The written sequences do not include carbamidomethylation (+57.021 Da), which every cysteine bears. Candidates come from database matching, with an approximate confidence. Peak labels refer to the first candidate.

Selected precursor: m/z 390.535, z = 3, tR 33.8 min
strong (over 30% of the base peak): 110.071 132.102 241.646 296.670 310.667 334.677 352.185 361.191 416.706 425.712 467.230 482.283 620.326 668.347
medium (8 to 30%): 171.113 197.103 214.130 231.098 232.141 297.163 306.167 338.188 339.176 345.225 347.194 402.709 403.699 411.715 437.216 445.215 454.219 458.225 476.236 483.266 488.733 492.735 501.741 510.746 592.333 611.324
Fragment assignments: 132.102: y1, 214.130: b2, 483.266: b5, 620.326: b6, 310.667: b6(2+), 361.191: b7(2+), 425.712: b8(2+), 476.236: b9(2+), 197.103: b2-NH3, 352.185: b7-H2O(2+), 416.706: b8-H2O(2+), 467.230: b9-H2O(2+), 510.746: b10-H2O(2+), 592.333: a6, 231.098: int. TE, 110.071: immonium H
Call: GRPATHTETSI
Confidence: near certain
Formula: C48H80N16O18 | Backbone bonds with an ion: 7 of 10 | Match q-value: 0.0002 | Observed mass: 1168.583 Da

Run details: The protease used was trypsin. Acquired on Orbitrap Exploris 480 with HCD.